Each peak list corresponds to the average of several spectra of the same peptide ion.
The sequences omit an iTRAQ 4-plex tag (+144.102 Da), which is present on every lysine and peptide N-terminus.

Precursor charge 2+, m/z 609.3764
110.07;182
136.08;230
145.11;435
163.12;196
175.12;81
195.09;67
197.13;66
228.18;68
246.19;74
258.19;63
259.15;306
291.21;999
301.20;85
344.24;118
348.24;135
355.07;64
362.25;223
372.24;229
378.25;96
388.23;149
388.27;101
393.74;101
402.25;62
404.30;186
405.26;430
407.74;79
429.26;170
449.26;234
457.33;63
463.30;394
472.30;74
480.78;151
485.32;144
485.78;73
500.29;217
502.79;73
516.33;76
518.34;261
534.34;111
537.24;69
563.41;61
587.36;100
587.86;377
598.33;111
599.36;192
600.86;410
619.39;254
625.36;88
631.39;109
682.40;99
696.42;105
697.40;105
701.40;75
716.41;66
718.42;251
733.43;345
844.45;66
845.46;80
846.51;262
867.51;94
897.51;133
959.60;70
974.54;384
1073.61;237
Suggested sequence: NLLNTLNK (confidence 99%)
Share of listed intensity explained: 42%
Assignments:
110.07;182 unassigned
136.08;230 unassigned
145.11;435 tag ion
163.12;196 unassigned
175.12;81 unassigned
195.09;67 unassigned
197.13;66 unassigned
228.18;68 unassigned
246.19;74 unassigned
258.19;63 unassigned
259.15;306 b1
291.21;999 y1
301.20;85 unassigned
344.24;118 a2
348.24;135 unassigned
355.07;64 unassigned
362.25;223 unassigned
372.24;229 b2
378.25;96 unassigned
388.23;149 y2-NH3
388.27;101 unassigned
393.74;101 unassigned
402.25;62 unassigned
404.30;186 unassigned
405.26;430 y2
407.74;79 unassigned
429.26;170 unassigned
449.26;234 unassigned
457.33;63 a3
463.30;394 unassigned
472.30;74 unassigned
480.78;151 unassigned
485.32;144 b3
485.78;73 unassigned
500.29;217 unassigned
502.79;73 unassigned
516.33;76 unassigned
518.34;261 y3
534.34;111 unassigned
537.24;69 unassigned
563.41;61 unassigned
587.36;100 unassigned
587.86;377 unassigned
598.33;111 unassigned
599.36;192 b4
600.86;410 p-NH3²⁺
619.39;254 y4
625.36;88 unassigned
631.39;109 unassigned
682.40;99 b5-H2O
696.42;105 unassigned
697.40;105 unassigned
701.40;75 unassigned
716.41;66 y5-NH3
718.42;251 unassigned
733.43;345 y5
844.45;66 unassigned
845.46;80 unassigned
846.51;262 unassigned
867.51;94 unassigned
897.51;133 unassigned
959.60;70 y7
974.54;384 unassigned
1073.61;237 unassigned

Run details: The origin of the sample is Plasmodium falciparum. Fragmentation = HCD.